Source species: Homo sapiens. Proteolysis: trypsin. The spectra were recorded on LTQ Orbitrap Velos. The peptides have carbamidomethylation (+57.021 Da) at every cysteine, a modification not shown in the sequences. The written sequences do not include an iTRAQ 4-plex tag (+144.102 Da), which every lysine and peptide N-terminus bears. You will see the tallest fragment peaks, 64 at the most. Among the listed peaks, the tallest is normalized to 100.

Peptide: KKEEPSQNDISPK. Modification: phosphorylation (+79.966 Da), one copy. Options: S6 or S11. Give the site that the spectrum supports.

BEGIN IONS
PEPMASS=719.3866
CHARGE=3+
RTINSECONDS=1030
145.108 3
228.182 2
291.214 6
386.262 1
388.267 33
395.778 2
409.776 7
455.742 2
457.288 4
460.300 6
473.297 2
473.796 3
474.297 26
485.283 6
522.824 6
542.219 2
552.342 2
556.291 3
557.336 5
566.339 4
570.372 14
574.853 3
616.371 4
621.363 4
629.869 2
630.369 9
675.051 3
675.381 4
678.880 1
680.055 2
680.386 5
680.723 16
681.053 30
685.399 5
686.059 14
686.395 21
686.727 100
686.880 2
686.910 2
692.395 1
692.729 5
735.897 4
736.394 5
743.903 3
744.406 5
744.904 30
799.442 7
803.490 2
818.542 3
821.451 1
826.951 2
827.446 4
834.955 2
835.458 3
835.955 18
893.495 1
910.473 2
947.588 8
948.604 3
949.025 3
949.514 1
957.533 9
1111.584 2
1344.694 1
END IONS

S11 accounts for b6(2+) at 566.339, b7(2+) at 630.369 and b9(2+) at 744.904, which S6 cannot do. The modified residue is S11: KKEEPSQNDIS[+79.9663]PK.

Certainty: almost certain
Peak assignments:
tag ion	145.11
y1	291.21
y2	388.27
b3(2+)	409.78
y3-H3PO4	457.29
b4(2+)	474.30
b5(2+)	522.82
PSQND internal	542.22
y9-H3PO4(2+)	556.29
b6-H2O(2+)	557.34
b6(2+)	566.34
y4-H3PO4	570.37
b7-H2O(2+)	621.36
b7(2+)	630.37
b8-NH3(2+)	678.88
y5-H3PO4	685.40
prec-H3PO4(3+)	686.73
b9-H2O(2+)	735.90
b9-NH3(2+)	736.39
b9(2+)	744.90
y6-H3PO4	799.44
b3	818.54
b11-H3PO4(2+)	835.96
b4	947.59
b4+i	948.60
y9-H3PO4	1111.58